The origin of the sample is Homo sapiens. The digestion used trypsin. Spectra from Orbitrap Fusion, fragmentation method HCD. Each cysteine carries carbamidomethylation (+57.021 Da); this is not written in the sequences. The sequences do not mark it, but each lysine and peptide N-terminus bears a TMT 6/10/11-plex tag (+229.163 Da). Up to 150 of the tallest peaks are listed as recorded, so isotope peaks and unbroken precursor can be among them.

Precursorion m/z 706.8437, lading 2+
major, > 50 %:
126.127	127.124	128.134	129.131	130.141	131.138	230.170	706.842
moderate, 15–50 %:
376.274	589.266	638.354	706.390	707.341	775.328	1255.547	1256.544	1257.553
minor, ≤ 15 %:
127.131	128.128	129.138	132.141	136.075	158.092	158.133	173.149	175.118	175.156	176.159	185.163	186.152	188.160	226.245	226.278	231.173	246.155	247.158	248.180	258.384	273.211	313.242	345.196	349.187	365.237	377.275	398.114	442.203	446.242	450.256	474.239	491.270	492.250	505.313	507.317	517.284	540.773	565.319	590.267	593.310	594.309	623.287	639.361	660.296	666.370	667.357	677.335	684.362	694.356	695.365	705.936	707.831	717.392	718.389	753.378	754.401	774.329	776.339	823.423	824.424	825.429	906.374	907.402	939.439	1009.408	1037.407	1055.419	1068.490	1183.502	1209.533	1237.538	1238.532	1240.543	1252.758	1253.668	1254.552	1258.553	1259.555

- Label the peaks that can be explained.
  y1 +K (376.274); y2 +M (507.317); y3 +M (638.354); y4 +D (753.378); y5 +A (824.424); y6 +D (939.439); y7 +E (1068.490); b1 +D (345.196); b2 +E (474.239); b3 +D (589.266); b4 +A (660.296); b5 +D (775.328); b6 +M (906.374); b7 +M (1037.407); a2 (446.242); a7 (1009.408); prec^2 (706.842); whole tag (230.170); reporter (126.127); reporter (127.124); reporter (127.131); reporter (128.128); reporter (128.134); reporter (129.131); reporter (129.138); reporter (130.141); reporter (131.138); reporter+i (132.141); whole tag+i (231.173); y1+i (377.275); b3+i (590.267); y3+i (639.361); prec^2+i (707.341); y5+i (825.429)

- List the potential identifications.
  * DEDADMMK (prob. 0.99)

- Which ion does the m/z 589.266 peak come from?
  m/z 589.266 is assigned as b3, that is, the first 3 residues (DED), charge 1+.